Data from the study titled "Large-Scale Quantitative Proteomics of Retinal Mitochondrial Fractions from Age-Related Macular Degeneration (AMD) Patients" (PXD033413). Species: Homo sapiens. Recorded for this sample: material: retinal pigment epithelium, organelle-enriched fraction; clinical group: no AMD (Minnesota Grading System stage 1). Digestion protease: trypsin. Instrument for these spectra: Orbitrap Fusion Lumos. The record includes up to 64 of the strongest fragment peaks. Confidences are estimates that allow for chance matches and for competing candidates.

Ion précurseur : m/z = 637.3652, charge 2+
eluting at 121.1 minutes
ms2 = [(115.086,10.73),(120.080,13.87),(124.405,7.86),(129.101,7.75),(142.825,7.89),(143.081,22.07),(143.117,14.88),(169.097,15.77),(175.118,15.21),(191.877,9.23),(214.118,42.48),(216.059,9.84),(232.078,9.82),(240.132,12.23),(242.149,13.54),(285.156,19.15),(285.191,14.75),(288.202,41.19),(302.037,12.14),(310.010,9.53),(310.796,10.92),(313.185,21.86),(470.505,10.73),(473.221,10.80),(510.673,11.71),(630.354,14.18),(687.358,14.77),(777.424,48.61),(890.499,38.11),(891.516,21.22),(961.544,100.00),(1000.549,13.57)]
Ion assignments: y1 +R at 175.12, y2 +I at 288.20, y5 +NLD at 630.35, y6 +F at 777.42, y7 +L at 890.50, y8 +A at 961.54, b2 +AA at 143.08, b3 +A at 214.12, b4 +V at 313.19, a2 at 115.09, a4 at 285.19, int(AAV) at 242.15, Imm-F at 120.08
Best candidate: AAAVALFNLDIR [0.99]
Mods: none | Chemical formula: C58H96N16O16 | Precursor error: -2.5 ppm | Matched intensity: 63% | Protein match: GATOR2 complex protein MIOS (MIOS, Q9NXC5) | Organism: Homo sapiens | Order not fixed by the main ion series: N8-D10